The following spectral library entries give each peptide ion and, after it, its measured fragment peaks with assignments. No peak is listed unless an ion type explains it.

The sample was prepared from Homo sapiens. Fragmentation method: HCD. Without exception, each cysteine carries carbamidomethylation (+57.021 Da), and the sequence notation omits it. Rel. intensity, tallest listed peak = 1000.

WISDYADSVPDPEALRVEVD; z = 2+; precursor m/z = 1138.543
m=102.0552 h=15 E immonium
m=136.0758 h=111 Y immonium
m=159.0917 h=116 W immonium
m=199.1078 h=14 internal PE-CO
m=201.1231 h=13 internal IS
m=213.0869 h=28 internal PD
m=227.1026 h=35 internal PE
m=229.1187 h=14 internal VE
m=272.1755 h=263 a2+
m=298.1396 h=16 internal PEA
m=300.1712 h=70 b2+
m=316.1501 h=14 internal ISD
m=350.1323 h=52 internal DYA
m=366.1288 h=63 internal SDY
m=437.1656 h=47 internal SDYA
m=465.1627 h=15 internal DYAD
m=502.2302 h=43 b4+
m=617.3254 h=41 y5+
m=637.2945 h=14 a5+
m=665.2882 h=32 b5+
m=730.4101 h=24 y6+
m=801.4505 h=72 y7+
m=920.3788 h=13 b8-H2O+
m=1027.5421 h=1000 y9+
m=1142.5781 h=15 y10+
m=1239.6222 h=520 y11+
m=1338.6876 h=44 y12+
m=1425.7230 h=86 y13+
m=1540.7448 h=83 y14+
m=1611.7870 h=61 y15+
m=1774.8571 h=34 y16+
m=1976.9004 h=37 y18+
Estimated probability: 0.99

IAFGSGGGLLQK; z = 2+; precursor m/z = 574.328
m=120.0807 h=1000 F immonium
m=129.1019 h=131 y1-H2O+
m=130.0859 h=95 y1-NH3+
m=147.1128 h=213 y1+
m=157.1335 h=621 a2+
m=177.1015 h=81 internal FG-CO
m=185.1283 h=599 b2+
m=191.1175 h=141 internal AF-CO
m=205.0963 h=144 internal FG
m=219.1119 h=97 internal AF
m=242.1493 h=77 internal LQ
m=257.1608 h=99 y2-H2O+
m=258.1440 h=156 y2-NH3+
m=275.1699 h=126 y2+
m=371.2154 h=47 y8-H2O++
m=388.2527 h=161 y3+
m=399.7271 h=88 y9-H2O++
m=473.2592 h=44 y10-H2O++
m=615.3796 h=49 y6+
m=672.4023 h=219 y7+
m=759.4401 h=256 y8+
m=816.4557 h=521 y9+
m=963.5229 h=304 y10+
m=1034.5541 h=160 y11+
Estimated probability: 0.99

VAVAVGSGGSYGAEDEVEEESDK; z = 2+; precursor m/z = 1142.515
m=129.1023 h=238 y1-H2O+
m=136.0757 h=227 Y immonium
m=143.1180 h=294 a2+
m=147.1130 h=89 y1+
m=171.1124 h=976 b2+
m=242.1489 h=292 internal AVA
m=270.1805 h=1000 b3+
m=313.2220 h=168 a4+
m=341.2188 h=813 b4+
m=349.1700 h=132 y3+
m=607.2524 h=145 y5+
m=736.3021 h=384 y6+
m=835.3593 h=89 y7+
m=964.4104 h=130 y8+
m=1208.4829 h=88 y10+
m=1336.5420 h=243 y12+
m=1499.5795 h=122 y13+
Estimated probability: 0.99